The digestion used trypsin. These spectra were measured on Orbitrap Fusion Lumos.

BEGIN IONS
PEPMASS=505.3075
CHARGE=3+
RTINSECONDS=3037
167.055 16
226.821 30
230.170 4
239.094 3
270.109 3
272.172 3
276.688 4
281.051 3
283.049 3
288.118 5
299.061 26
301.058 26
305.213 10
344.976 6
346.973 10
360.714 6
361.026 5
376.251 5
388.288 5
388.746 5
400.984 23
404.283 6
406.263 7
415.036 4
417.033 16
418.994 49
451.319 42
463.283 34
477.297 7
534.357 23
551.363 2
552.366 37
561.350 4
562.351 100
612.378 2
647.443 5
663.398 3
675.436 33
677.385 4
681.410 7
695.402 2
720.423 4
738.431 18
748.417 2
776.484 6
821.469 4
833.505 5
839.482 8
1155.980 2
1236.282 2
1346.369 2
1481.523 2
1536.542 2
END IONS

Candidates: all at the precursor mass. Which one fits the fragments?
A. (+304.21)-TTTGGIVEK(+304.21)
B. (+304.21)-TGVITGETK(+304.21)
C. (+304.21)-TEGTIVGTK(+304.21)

Answer: B
Matches among the b and y ions: 2 for A, 12 for B and 4 for C.

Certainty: 99%
Marked peaks:
270.109: int. TGE-H2O
276.688: y2^2
288.118: int. TGE
305.213: whole tag
360.714: y4-H2O^2
406.263: b1
451.319: y1
463.283: b2
534.357: a3
552.366: y2
562.351: b3
647.443: a4
663.398: y3-H2O
675.436: b4
681.410: y3
720.423: y4-H2O
738.431: y4
776.484: b5
821.469: y5-H2O
833.505: b6
839.482: y5